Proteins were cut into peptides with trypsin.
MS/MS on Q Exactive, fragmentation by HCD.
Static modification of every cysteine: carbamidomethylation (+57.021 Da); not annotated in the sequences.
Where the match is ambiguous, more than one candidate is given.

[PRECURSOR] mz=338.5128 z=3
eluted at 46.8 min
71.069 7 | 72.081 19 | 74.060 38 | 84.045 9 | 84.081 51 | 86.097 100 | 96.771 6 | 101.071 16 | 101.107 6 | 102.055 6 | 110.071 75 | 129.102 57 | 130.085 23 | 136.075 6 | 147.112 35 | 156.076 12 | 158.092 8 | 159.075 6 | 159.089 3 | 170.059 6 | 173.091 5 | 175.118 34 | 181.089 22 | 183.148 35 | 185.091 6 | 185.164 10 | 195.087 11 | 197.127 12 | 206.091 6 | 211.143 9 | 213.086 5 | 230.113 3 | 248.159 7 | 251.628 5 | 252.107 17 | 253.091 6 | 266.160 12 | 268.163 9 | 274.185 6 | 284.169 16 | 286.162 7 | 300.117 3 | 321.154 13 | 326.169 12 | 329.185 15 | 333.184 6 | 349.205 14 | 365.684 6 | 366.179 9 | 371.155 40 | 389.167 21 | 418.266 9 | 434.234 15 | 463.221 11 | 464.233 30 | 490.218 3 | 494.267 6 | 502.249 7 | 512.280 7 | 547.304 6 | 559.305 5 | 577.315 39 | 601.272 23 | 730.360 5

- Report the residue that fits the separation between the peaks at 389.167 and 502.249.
  Gap 113.082: leucine or isoleucine (L/I), residue mass 113.084.

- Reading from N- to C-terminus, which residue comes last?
  Lysine, K.

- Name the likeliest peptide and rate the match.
  HNHLLDHK (confidence 0.95)

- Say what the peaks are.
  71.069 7 ? | 72.081 19 ? | 74.060 38 y1++ | 84.045 9 ? | 84.081 51 immonium K-NH3 | 86.097 100 immonium L/I | 96.771 6 ? | 101.071 16 ? | 101.107 6 immonium K | 102.055 6 ? | 110.071 75 immonium H | 129.102 57 y1-H2O | 130.085 23 y1-NH3 | 136.075 6 ? | 147.112 35 y1 | 156.076 12 ? | 158.092 8 ? | 159.075 6 ? | 159.089 3 ? | 170.059 6 ? | 173.091 5 ? | 175.118 34 ? | 181.089 22 ? | 183.148 35 ? | 185.091 6 ? | 185.164 10 ? | 195.087 11 b3++ | 197.127 12 ? | 206.091 6 ? | 211.143 9 ? | 213.086 5 ? | 230.113 3 ? | 248.159 7 ? | 251.628 5 b4++ | 252.107 17 b2 | 253.091 6 ? | 266.160 12 y2-H2O | 268.163 9 ? | 274.185 6 ? | 284.169 16 y2 | 286.162 7 ? | 300.117 3 ? | 321.154 13 ? | 326.169 12 ? | 329.185 15 ? | 333.184 6 ? | 349.205 14 ? | 365.684 6 b6++ | 366.179 9 ? | 371.155 40 b3-H2O | 389.167 21 b3 | 418.266 9 ? | 434.234 15 ? | 463.221 11 ? | 464.233 30 ? | 490.218 3 ? | 494.267 6 y4-H2O | 502.249 7 b4 | 512.280 7 y4 | 547.304 6 ? | 559.305 5 ? | 577.315 39 ? | 601.272 23 ? | 730.360 5 b6

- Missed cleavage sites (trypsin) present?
  Missed sites: 0.